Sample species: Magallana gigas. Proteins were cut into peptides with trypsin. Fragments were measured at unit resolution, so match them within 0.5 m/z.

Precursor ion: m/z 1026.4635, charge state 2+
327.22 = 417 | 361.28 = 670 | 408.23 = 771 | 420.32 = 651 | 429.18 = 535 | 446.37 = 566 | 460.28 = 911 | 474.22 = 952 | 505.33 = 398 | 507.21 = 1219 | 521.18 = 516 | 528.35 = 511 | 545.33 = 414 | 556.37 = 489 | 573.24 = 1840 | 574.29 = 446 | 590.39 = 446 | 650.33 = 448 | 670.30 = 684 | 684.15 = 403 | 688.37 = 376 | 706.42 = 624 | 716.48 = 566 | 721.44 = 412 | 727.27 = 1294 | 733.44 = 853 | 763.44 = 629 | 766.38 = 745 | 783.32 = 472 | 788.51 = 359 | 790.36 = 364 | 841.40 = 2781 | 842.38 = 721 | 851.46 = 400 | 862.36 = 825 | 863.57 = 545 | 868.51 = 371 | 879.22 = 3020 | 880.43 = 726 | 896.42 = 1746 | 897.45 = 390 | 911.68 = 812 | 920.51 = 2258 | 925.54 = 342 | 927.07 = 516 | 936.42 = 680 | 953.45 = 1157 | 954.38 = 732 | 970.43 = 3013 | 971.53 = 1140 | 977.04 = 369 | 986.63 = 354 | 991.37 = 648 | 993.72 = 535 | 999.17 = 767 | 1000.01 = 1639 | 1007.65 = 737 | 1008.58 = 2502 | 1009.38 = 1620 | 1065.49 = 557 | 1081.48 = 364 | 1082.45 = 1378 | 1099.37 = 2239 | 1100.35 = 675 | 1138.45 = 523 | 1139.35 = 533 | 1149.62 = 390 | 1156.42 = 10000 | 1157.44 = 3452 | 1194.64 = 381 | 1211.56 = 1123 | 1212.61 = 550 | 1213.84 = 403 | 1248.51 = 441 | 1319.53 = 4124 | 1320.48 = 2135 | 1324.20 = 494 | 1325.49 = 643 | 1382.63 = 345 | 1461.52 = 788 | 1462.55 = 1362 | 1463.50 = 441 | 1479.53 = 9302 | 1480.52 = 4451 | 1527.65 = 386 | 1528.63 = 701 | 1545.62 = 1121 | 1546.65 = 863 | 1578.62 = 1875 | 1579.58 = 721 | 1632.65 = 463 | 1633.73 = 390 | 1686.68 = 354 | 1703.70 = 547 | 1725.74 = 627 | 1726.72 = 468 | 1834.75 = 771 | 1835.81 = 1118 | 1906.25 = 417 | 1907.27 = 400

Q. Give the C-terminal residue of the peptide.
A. Lysine (K).

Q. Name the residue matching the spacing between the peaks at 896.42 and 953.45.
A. That is a gap of 57.03, so it matches glycine (G) (residue mass 57.02).

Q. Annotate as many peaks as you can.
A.
- y4, 420.32
- y5, 507.21
- y6, 670.30
- y7, 727.27
- y8, 841.40
- y9, 970.43
- y10, 1099.37
- y11, 1156.42
- y12, 1319.53
- y13, 1479.53
- y14, 1578.62
- y15, 1725.74
- y16++, 920.51
- y17++, 977.04
- b3, 327.22
- b4, 474.22
- b5, 573.24
- b6, 733.44
- b7, 896.42
- b8, 953.45
- b9, 1082.45
- b10, 1211.56
- b11, 1325.49
- b12, 1382.63
- b13, 1545.62
- b14, 1632.65
- b15, 1703.70
- b16, 1834.75
- y10-H2O, 1081.48
- y11-H2O, 1138.45
- y11-NH3, 1139.35
- y13-H2O, 1461.52
- y13-NH3, 1462.55
- b5-NH3, 556.37
- b7-NH3, 879.22
- b8-NH3, 936.42
- b9-NH3, 1065.49
- b13-H2O, 1527.65
- b13-NH3, 1528.63
- b15-NH3, 1686.68
- a5, 545.33
- b5 isotope, 574.29
- y8 isotope, 842.38
- b7 isotope, 897.45
- b8 isotope, 954.38
- y9 isotope, 971.53
- y10 isotope, 1100.35
- y11 isotope, 1157.44
- b10 isotope, 1212.61
- y12 isotope, 1320.48
- y13-NH3 isotope, 1463.50
- y13 isotope, 1480.52
- b13 isotope, 1546.65
- y14 isotope, 1579.58
- b14 isotope, 1633.73
- y15 isotope, 1726.72

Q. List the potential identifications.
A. VINFVC[Carbamidomethyl]YGEENGYSAMAK (confidence 0.99)

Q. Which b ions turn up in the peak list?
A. b3, b4, b5, b6, b7, b8, b9, b10, b11, b12, b13, b14, b15 and b16.

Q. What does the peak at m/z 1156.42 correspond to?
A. m/z 1156.42 is y11: the last 11 residues (GEENGYSAMAK), charge 1+.

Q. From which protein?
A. Saccharopine dehydrogenase (NAD(+), L-glutamate-forming) (A0A8W8LL21), residues 903 to 920; the same sequence is also encoded elsewhere (other genes: 2).